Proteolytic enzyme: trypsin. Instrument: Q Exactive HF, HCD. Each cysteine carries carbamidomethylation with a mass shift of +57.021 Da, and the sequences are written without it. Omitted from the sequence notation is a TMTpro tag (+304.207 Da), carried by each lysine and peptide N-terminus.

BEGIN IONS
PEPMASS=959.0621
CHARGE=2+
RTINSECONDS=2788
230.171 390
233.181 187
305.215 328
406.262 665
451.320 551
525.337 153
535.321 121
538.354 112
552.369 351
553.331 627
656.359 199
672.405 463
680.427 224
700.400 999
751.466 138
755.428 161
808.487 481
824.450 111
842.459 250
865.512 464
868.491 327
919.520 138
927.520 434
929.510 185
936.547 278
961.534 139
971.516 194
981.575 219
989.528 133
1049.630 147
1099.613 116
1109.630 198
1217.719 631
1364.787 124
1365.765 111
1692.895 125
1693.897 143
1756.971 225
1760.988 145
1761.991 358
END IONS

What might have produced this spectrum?
TFFPALQGAQTK
How sure: 0.99

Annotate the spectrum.
305.215 (whole tag) | 406.262 (b1) | 451.320 (y1) | 525.337 (a2) | 535.321 (b2-H2O) | 552.369 (y2) | 553.331 (b2) | 672.405 (a3) | 680.427 (y3) | 700.400 (b3) | 751.466 (y4) | 808.487 (y5) | 868.491 (b5) | 919.520 (y6-NH3) | 936.547 (y6) | 981.575 (b6) | 1049.630 (y7) | 1109.630 (b7) | 1217.719 (y9) | 1364.787 (y10)

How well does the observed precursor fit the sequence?
Calculation gives m/z 959.0581, hence an error of +4.2 ppm.

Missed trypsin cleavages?
Missed cleavages: none.

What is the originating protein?
Tryptophan--tRNA ligase, cytoplasmic (WARS1, P23381), residues 338 to 349.